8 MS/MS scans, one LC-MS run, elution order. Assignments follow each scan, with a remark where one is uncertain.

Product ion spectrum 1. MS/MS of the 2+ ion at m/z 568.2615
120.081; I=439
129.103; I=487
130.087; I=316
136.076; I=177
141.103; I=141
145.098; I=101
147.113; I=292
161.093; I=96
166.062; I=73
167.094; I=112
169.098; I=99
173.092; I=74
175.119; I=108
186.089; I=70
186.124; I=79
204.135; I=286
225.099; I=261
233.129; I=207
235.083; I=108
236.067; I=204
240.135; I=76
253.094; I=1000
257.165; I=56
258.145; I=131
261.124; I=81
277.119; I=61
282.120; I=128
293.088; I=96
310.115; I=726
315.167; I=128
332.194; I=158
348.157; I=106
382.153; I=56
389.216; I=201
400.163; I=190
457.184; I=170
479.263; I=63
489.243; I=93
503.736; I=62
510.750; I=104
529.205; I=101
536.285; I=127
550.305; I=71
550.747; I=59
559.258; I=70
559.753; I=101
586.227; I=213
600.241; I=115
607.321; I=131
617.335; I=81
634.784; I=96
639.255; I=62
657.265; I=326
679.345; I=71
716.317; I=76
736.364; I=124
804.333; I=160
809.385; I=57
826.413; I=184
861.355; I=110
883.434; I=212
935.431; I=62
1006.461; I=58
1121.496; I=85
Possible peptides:
#1 DHFE[Carbamidomethyl]AFGQK | 40%
Measured neutral mass: 1134.508 Da
Matched peaks: 253.094 (b2) | 129.103 (y1-H2O) | 120.081 (imm F) | 657.265 (b5) | 130.087 (y1-NH3) | 147.113 (y1) | 225.099 (a2) | 586.227 (b4) | 883.434 (y7) | 400.163 (b3) | 804.333 (b6) | 332.194 (y3) | 258.145 (y2-NH3) | 315.167 (y3-NH3) | 736.364 (y6) | 861.355 (b7) | 235.083 (b2-H2O) | 510.750 (y8²⁺) | 559.753 (precursor-NH3²⁺) | 240.135 (y4²⁺) | 550.305 (y5) | 186.089 (int GQ) | 559.258 (precursor-H2O²⁺) | 479.263 (y4) | 639.255 (b5-H2O) | 382.153 (b3-H2O)

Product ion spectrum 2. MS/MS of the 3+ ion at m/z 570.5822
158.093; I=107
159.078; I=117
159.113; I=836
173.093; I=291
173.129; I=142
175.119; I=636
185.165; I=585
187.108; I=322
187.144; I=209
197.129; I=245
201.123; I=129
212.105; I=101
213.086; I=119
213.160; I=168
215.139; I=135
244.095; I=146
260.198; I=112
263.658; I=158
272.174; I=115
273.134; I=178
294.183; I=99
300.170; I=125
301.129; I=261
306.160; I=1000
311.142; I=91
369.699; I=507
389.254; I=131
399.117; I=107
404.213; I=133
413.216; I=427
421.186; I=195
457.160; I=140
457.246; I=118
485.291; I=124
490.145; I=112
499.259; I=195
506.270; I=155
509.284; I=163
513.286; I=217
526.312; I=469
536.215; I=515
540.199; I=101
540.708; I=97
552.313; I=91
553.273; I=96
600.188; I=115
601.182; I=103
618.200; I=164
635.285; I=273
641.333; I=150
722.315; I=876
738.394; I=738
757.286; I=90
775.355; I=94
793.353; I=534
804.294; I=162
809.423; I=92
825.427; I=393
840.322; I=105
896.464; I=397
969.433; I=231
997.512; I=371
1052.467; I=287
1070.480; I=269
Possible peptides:
#1 SVQDN[Deamidated]GSDLASVDDMR | 85%
#2 SVQ[Deamidated]DNGSDLASVDDMR | 5%
Molecular formula: C66H108N20O31S; Precursor error: +2.2 ppm; Species: Bombyx mori; Measured neutral mass: 1708.725 Da
Matched peaks under the best match: 306.160 (y2) | 722.315 (y6) | 159.113 (a2) | 175.119 (y1) | 793.353 (y7) | 536.215 (y4) | 187.108 (b2) | 635.285 (y5) | 421.186 (y3) | 158.093 (y1-NH3)

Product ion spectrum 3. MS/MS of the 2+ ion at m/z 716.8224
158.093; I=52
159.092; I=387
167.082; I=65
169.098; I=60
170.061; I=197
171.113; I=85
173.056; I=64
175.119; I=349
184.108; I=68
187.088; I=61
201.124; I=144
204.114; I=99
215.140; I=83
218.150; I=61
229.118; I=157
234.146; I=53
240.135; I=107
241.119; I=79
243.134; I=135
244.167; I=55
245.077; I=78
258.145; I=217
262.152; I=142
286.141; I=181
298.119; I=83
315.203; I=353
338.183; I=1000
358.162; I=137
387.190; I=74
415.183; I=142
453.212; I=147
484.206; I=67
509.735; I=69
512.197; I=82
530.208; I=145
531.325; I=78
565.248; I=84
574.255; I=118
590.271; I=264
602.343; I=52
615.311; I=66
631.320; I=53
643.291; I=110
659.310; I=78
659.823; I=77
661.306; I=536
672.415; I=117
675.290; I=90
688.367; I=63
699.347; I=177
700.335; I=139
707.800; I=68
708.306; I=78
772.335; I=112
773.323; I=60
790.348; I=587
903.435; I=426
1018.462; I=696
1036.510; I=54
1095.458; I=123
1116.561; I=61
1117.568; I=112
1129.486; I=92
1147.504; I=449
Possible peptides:
#1 N[Deamidated]GLEDLEAHDYR | 99%
Molecular formula: C60H89N17O24; Precursor error: +2.5 ppm; Measured neutral mass: 1431.630 Da
Matched peaks: 338.183 (y2) | 1018.462 (y8) | 790.348 (y6) | 661.306 (y5) | 1147.504 (y9) | 903.435 (y7) | 175.119 (y1) | 590.271 (y4) | 258.145 (a3) | 286.141 (b3) | 229.118 (int DL) | 453.212 (y3) | 530.208 (b5) | 201.124 (int DL-CO) | 415.183 (b4) | 358.162 (int LED) | 243.134 (int LE) | 1095.458 (b10) | 574.255 (y9²⁺) | 772.335 (b7) | 643.291 (b6) | 1129.486 (y9-H2O) | 171.113 (int GL) | 565.248 (y9-H2O²⁺) | 215.140 (int LE-CO) | 512.197 (b5-H2O) | 659.310 (y11²⁺) | 245.077 (int ED) | 708.306 (precursor-NH3²⁺) | 387.190 (a4) | 509.735 (y8²⁺) | 173.056 (b2) | 773.323 (y6-NH3) | 158.093 (y1-NH3)

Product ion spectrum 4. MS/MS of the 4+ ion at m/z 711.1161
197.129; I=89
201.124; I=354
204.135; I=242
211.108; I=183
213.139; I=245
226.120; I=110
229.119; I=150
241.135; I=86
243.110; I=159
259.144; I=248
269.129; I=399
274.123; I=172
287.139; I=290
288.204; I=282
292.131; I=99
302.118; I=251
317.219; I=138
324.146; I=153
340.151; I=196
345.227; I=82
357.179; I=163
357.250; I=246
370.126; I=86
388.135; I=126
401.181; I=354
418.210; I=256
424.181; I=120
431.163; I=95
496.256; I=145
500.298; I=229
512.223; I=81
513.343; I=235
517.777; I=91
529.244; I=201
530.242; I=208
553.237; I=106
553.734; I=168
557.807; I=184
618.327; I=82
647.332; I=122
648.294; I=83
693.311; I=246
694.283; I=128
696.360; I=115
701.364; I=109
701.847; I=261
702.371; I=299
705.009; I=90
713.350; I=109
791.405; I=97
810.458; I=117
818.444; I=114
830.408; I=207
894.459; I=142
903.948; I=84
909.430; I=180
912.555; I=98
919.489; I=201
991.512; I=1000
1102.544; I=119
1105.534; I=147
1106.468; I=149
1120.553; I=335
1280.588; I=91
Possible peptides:
#1 VEQLADVDALKPQIN[Deamidated]GDAHIHEQTAK | 80%
Measured neutral mass: 2840.435 Da
Matched peaks: 201.124 (a2) | 830.408 (y15²⁺) | 340.151 (b3-NH3) | 211.108 (b2-H2O) | 357.179 (b3) | 229.119 (b2) | 894.459 (y16²⁺) | 696.360 (y19³⁺) | 818.444 (b15²⁺) | 713.350 (y6) | 791.405 (y22³⁺) | 517.777 (y9²⁺)

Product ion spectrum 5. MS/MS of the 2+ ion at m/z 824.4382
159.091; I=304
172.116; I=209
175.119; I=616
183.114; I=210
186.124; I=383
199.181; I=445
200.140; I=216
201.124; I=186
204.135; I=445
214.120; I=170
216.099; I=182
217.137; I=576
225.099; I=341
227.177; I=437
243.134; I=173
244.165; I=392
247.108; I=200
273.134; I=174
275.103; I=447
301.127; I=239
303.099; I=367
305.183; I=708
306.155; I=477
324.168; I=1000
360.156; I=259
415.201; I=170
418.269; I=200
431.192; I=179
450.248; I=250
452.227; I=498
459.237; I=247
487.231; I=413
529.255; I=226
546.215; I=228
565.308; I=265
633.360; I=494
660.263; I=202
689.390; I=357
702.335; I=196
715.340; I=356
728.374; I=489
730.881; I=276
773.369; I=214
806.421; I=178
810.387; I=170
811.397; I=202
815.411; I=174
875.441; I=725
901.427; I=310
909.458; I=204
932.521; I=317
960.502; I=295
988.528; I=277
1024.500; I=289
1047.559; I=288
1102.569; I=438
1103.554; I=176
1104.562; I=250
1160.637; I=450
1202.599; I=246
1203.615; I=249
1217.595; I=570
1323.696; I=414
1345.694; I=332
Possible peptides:
#1 VSHYLDWISQITGK picked at isotope +1 | 90%
Molecular formula: C76H115N19O22; Measured neutral mass: 1646.862 Da (M+1 peak)
Matched peaks: 324.168 (b3) | 305.183 (y3) | 633.360 (y6) | 306.155 (b3-H2O) | 1160.637 (y10) | 204.135 (y2) | 1323.696 (y11) | 487.231 (b4) | 186.124 (y2-H2O) | 715.340 (b6) | 932.521 (y8) | 901.427 (b7) | 159.091 (imm W) | 1047.559 (y9) | 730.881 (y12²⁺) | 459.237 (a4) | 418.269 (y4) | 815.411 (precursor-NH3²⁺) | 415.201 (int LDW)

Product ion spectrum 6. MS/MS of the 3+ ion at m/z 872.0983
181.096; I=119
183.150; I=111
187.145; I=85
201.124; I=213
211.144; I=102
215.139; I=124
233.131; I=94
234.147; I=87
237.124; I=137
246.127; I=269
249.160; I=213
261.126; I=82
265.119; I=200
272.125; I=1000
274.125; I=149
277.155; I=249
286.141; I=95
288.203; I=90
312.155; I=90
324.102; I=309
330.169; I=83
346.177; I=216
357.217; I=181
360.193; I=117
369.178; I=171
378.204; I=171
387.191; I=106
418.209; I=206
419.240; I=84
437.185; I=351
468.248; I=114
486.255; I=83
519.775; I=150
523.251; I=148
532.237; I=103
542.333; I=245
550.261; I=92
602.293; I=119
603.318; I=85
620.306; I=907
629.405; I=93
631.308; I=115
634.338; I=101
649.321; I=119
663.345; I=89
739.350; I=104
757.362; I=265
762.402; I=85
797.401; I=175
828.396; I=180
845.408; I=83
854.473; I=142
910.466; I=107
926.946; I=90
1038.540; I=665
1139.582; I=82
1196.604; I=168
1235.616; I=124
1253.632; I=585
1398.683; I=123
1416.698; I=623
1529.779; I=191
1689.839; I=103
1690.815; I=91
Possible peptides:
#1 VGDLTYLYC[Carbamidomethyl]IYGGTPLAHPSW[Oxidation]SK | 75%
Measured neutral mass: 2613.273 Da
Matched peaks: 272.125 (b3) | 620.306 (y5) | 1038.540 (y9) | 1416.698 (y13) | 1253.632 (y12) | 437.185 (int LYC[Carbamidomethyl]) | 324.102 (int YC[Carbamidomethyl]) | 246.127 (int C[Carbamidomethyl]I-CO) | 757.362 (y6) | 277.155 (int YL) | 249.160 (int YL-CO) | 418.209 (y3-H2O) | 265.119 (int TY) | 1529.779 (y14) | 828.396 (y7) | 378.204 (int LTY) | 1196.604 (y11) | 519.775 (y9²⁺) | 274.125 (int C[Carbamidomethyl]I) | 523.251 (y4) | 237.124 (int TY-CO) | 1235.616 (y12-H2O) | 215.139 (int LT) | 1398.683 (y13-H2O) | 602.293 (y5-H2O) | 649.321 (b6) | 360.193 (int LTY-H2O) | 631.308 (b6-H2O) | 468.248 (b5-H2O) | 183.150 (int PL-CO) | 387.191 (int GDLT) | 739.350 (y6-H2O) | 211.144 (int PL) | 286.141 (int GDL) | 312.155 (int DLT-H2O) | 926.946 (y16²⁺) | 234.147 (y2) | 762.402 (b7) | 187.145 (int LT-CO) | 419.240 (int PLAH) | 845.408 (y15²⁺) | 330.169 (int DLT) | 486.255 (b5) | 1139.582 (y10)

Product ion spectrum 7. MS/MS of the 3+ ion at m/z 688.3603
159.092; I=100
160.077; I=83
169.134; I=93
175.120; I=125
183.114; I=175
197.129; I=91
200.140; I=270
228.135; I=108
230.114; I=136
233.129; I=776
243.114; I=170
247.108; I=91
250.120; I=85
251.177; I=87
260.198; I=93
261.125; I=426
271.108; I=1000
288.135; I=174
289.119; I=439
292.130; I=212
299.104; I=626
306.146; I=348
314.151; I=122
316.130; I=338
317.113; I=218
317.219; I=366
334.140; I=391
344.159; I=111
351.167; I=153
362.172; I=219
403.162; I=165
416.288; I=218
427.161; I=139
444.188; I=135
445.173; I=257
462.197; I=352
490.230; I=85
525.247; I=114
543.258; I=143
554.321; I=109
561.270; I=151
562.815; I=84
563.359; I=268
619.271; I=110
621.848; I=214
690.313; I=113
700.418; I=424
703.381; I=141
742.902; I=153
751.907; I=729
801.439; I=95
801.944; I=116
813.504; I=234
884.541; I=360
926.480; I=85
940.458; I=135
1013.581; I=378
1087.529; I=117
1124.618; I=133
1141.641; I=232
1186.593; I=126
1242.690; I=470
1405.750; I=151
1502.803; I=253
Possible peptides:
#1 [Acetyl]-QYQVPYTQEALHFVGLK | 55%
Measured neutral mass: 2062.059 Da
Matched peaks: 233.129 (int PY-CO) | 751.907 (y13²⁺) | 1242.690 (y11) | 261.125 (int PY) | 700.418 (y6) | 334.140 (b2) | 1013.581 (y9) | 317.219 (y3) | 884.541 (y8) | 462.197 (b3) | 306.146 (a2) | 316.130 (b2-H2O) | 200.140 (int QV-CO) | 563.359 (y5) | 445.173 (b3-NH3) | 1502.803 (y13) | 813.504 (y7) | 1141.641 (y10) | 362.172 (int PYT) | 416.288 (y4) | 317.113 (b2-NH3) | 621.848 (y11²⁺) | 292.130 (int YQ) | 742.902 (y13-H2O²⁺) | 1405.750 (y12) | 561.270 (b4) | 543.258 (b4-H2O) | 703.381 (y12²⁺) | 230.114 (int TQ) | 444.188 (b3-H2O) | 1124.618 (y10-NH3) | 801.944 (y14²⁺+i) | 690.313 (int PYTQEA) | 344.159 (int PYT-H2O) | 619.271 (int PYTQE) | 228.135 (int QV) | 801.439 (y14²⁺) | 260.198 (y2) | 169.134 (int VP-CO) | 197.129 (int VP) | 490.230 (int PYTQ) | 562.815 (y10-NH3²⁺)

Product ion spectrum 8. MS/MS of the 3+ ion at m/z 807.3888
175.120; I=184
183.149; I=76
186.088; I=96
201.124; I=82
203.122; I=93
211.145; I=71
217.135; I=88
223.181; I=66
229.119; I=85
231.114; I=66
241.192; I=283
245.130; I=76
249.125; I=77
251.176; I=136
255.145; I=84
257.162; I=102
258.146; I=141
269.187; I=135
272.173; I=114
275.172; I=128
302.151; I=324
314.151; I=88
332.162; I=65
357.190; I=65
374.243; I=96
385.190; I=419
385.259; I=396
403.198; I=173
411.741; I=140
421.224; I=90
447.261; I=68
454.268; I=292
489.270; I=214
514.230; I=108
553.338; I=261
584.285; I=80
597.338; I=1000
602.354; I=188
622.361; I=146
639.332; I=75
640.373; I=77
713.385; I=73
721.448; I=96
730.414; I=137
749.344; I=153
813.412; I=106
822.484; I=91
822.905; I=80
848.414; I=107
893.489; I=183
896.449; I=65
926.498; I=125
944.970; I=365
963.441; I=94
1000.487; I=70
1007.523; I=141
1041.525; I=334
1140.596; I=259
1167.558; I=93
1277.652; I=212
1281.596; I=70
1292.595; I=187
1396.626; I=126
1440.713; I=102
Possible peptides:
#1 [Delta:H(2)C(2)]-AGFTEPFGFYHVDITDPDLPR | 85%
Precursor error: -1.6 ppm; Species: Bombyx mori; Measured neutral mass: 2419.145 Da
Matched peaks: 597.338 (y5) | 385.190 (b4-H2O) | 385.259 (y3) | 944.970 (y16²⁺) | 1041.525 (y9) | 302.151 (b3) | 1140.596 (y10) | 1277.652 (y11) | 175.120 (y1) | 403.198 (b4) | 749.344 (int PFGFYH) | 926.498 (y8) | 272.173 (y2) | 514.230 (b5-H2O) | 813.412 (y7) | 1440.713 (y12) | 217.135 (int PF-CO) | 229.119 (int DI) | 255.145 (y2-NH3) | 201.124 (int DI-CO) | 822.905 (y14²⁺) | 249.125 (int FT) | 245.130 (int PF) | 183.149 (int LP-CO) | 639.332 (y11²⁺) | 211.145 (int LP) | 1000.487 (y17-H2O²⁺) | 231.114 (int FT-H2O) | 896.449 (y15²⁺)

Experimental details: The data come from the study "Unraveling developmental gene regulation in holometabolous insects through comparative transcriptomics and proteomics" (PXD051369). The sample originates from Bombyx mori. The digesting enzyme was trypsin. Setup: Orbitrap Exploris 480, HCD.